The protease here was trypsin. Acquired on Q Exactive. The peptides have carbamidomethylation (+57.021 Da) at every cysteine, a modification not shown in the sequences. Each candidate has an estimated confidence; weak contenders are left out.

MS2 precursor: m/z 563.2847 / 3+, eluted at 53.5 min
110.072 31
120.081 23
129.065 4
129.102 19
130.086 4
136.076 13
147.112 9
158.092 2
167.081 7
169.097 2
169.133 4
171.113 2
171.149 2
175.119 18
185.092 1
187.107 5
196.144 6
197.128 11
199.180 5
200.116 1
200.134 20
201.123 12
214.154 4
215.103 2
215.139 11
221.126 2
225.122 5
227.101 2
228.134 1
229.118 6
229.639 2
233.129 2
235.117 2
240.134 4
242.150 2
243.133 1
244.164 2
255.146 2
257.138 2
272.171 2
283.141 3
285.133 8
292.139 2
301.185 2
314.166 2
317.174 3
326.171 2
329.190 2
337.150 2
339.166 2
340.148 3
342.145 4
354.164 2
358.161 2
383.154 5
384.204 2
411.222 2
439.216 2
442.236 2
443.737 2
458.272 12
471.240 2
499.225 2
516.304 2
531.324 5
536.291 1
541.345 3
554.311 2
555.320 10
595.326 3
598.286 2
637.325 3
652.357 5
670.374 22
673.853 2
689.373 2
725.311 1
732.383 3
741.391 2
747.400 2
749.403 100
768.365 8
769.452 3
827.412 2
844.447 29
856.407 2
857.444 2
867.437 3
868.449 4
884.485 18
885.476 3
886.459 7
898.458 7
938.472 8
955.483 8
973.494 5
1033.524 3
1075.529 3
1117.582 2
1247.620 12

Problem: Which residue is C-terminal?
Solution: R (arginine).

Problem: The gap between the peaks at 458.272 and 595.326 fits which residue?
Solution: The residue mass of histidine (H) is 137.059, which matches the gap of 137.054.

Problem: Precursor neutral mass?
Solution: Subtract 1.00728 from the m/z and multiply the result by 3: 1686.832 Da.

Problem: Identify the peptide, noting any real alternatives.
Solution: (pyro)-QMVVDVFHPGHPSVR
Chance of being right: 99%
Runners-up: nothing close

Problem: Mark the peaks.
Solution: {"749.403": "y7", "110.072": "imm H", "120.081": "imm F", "175.119": "y1", "458.272": "y4", "1247.620": "y11", "886.459": "y8", "652.357": "y6", "342.145": "b3", "868.449": "y8-H2O", "732.383": "y7-NH3", "595.326": "y5", "1033.524": "y9", "221.126": "y4-NH3++", "499.225": "internal-DVFH", "292.139": "internal-HPG", "443.737": "y8++", "384.204": "internal-VFH", "673.853": "y12++", "158.092": "y1-NH3", "229.639": "y4++"}